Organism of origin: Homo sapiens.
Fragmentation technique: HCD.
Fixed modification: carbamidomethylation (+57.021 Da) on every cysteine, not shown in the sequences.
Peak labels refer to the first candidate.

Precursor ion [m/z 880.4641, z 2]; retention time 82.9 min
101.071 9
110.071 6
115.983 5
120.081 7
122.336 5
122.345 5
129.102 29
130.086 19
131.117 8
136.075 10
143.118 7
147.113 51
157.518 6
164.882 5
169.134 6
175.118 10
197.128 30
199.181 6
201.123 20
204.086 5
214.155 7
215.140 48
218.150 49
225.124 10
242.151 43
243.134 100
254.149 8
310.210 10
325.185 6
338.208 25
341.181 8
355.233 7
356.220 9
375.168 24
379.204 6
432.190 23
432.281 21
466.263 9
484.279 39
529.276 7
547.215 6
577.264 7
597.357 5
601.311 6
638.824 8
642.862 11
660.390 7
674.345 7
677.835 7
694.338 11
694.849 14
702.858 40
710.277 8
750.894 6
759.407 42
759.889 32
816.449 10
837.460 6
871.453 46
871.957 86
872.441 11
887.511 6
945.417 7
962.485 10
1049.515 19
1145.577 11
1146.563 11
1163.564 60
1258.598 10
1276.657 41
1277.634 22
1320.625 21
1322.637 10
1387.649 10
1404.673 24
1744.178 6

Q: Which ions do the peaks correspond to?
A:
y1 +K: 147.113
y2 +A: 218.150
y4 +TL: 432.281
y9: 962.485
y10 +S: 1049.515
y11 +N: 1163.564
y12 +I: 1276.657
y12++: 638.824
y13++ +Q: 702.858
y14++ +I: 759.407
b2 +EL: 243.134
b3 +I: 356.220
b4 +Q: 484.279
b5 +I: 597.357
y1-H2O: 129.102
y1-NH3: 130.086
y2-NH3: 201.123
y11-H2O: 1145.577
y13-NH3++: 694.338
y14-NH3++: 750.894
b2-H2O: 225.124
b3-H2O: 338.208
b4-H2O: 466.263
b8-H2O: 837.460
a2: 215.140
prec-H2O++: 871.453
prec-NH3++: 871.957
int IQ-CO: 214.155
int IQ: 242.151
int LIQ: 355.233
immonium Q: 101.071

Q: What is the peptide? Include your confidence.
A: ELIQINSGSDRDTLAK
Confidence in the match: near certain, 99%

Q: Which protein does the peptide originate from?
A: Calcium-activated chloride channel regulator 1 (CLCA1, A8K7I4), residues 358 to 373.